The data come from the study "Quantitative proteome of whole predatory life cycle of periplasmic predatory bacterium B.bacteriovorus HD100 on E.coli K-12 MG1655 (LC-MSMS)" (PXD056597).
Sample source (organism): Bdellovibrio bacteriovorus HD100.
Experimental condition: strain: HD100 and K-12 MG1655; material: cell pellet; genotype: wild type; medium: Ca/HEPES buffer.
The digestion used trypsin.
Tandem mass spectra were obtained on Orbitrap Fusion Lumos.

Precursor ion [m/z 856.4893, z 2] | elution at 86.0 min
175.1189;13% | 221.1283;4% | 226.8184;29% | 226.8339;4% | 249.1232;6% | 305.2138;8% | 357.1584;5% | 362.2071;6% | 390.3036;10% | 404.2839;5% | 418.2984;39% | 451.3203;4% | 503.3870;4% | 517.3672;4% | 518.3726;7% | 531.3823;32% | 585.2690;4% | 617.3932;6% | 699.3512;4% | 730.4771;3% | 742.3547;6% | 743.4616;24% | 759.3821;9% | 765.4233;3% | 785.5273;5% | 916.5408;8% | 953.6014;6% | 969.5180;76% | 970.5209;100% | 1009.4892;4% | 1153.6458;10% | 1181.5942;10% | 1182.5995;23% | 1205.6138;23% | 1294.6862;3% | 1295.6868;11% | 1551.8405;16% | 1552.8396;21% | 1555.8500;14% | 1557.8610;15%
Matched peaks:
175.1189 → y1
305.2138 → intact tag
357.1584 → int. PGMA
390.3036 → a1
418.2984 → b1
503.3870 → a2
531.3823 → b2
585.2690 → int. PGMAID
742.3547 → y7-NH3
743.4616 → b4
759.3821 → y7
953.6014 → b6
969.5180 → y9
1181.5942 → y11
1294.6862 → y12
Proposed peptides:
#1 [TMTpro]-LLPDPIPGMAIDR	90%
Modified residues: a TMTpro tag on the N-terminus; Calculated mass: 1710.9663 Da; Precursor error: -1.3 ppm; Intensity explained: 43%; Species: Bdellovibrio bacteriovorus; Neutral mass: 1710.964 Da; Stretches of unproven order: P3-D4, P5-I6, P7-D12
Another precursor seems to contribute: [TMTpro]-ALQIGEWQGEPVWLVQQQR (3+, m/z 857.13): b3 617.3932, b4 730.4771, b6 916.5408, y9 1153.6458